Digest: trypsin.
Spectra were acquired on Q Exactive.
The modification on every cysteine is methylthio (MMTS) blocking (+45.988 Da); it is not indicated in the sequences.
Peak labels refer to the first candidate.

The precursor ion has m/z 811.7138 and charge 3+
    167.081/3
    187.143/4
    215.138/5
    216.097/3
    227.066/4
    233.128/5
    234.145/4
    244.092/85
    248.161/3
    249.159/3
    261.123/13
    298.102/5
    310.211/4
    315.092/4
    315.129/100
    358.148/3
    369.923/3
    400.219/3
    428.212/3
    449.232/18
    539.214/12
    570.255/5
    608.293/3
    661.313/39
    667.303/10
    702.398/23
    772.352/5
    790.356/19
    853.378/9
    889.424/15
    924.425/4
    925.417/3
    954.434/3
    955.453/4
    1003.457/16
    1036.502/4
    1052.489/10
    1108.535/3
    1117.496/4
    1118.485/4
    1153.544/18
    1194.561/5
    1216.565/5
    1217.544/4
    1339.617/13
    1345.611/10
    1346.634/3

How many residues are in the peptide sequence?
20 residues.

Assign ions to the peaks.
234.145 → y2
449.232 → y4
661.313 → y6
790.356 → y7
889.424 → y8
1052.489 → y9
1153.544 → y10
1339.617 → y11
1003.457 → y16^2
244.092 → b2
315.129 → b3
428.212 → b4
772.352 → y7-18
227.066 → b2-17
298.102 → b3-17
216.097 → a2
400.219 → a4
233.128 → int(PY-28)
261.123 → int(PY)
539.214 → int(PYYD)
570.255 → int(YYDK)
667.303 → int(PYYDK)

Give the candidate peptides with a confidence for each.
DQAIPYYDKWTYVEPDSQSK
Probability: 0.99